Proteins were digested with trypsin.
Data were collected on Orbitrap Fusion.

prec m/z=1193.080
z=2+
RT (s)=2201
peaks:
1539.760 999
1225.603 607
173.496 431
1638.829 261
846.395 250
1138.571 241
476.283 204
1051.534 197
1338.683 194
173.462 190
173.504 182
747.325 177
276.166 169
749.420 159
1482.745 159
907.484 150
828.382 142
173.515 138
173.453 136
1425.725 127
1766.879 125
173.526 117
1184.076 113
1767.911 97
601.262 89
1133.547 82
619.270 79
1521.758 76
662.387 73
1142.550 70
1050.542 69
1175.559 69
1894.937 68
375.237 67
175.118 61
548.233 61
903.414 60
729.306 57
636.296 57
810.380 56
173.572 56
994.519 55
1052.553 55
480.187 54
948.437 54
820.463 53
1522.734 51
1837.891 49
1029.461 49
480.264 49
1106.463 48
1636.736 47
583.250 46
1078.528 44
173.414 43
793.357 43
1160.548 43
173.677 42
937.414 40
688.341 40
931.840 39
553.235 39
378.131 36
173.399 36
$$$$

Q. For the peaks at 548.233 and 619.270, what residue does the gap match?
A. That is a gap of 71.037, so it matches alanine (A) (residue mass 71.037).

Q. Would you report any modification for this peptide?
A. No, none to report.

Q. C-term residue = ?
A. R (arginine).

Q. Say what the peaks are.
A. 175.118: y1 | 276.166: y2 | 375.237: y3 | 476.283: y4 | 548.233: b7 | 601.262: b8-H2O | 619.270: b8 | 662.387: y6 | 729.306: b9-H2O | 747.325: b9 | 749.420: y7 | 820.463: y8 | 828.382: b10-H2O | 846.395: b10 | 903.414: b11 | 907.484: y9 | 994.519: y10 | 1029.461: b13-H2O | 1051.534: y11 | 1078.528: y24^2 | 1138.571: y12 | 1142.550: b14-H2O | 1160.548: b14 | 1184.076: precursor-H2O^2 | 1225.603: y13 | 1338.683: y14 | 1425.725: y15 | 1482.745: y16 | 1521.758: y17-H2O | 1522.734: y17-NH3 | 1539.760: y17 | 1636.736: b20 | 1638.829: y18 | 1766.879: y19 | 1837.891: y20 | 1894.937: y21

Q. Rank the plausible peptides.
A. ASASSSGAQVGGSISSGSSASSVTVTR - 99%

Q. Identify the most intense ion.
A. m/z 1539.760 corresponds to y17, i.e. the last 17 residues (GGSISSGSSASSVTVTR), charge 1+.

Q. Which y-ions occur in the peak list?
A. y1, y2, y3, y4, y6, y7, y8, y9, y10, y11, y12, y13, y14, y15, y16, y17, y18, y19, y20, y21 and y24.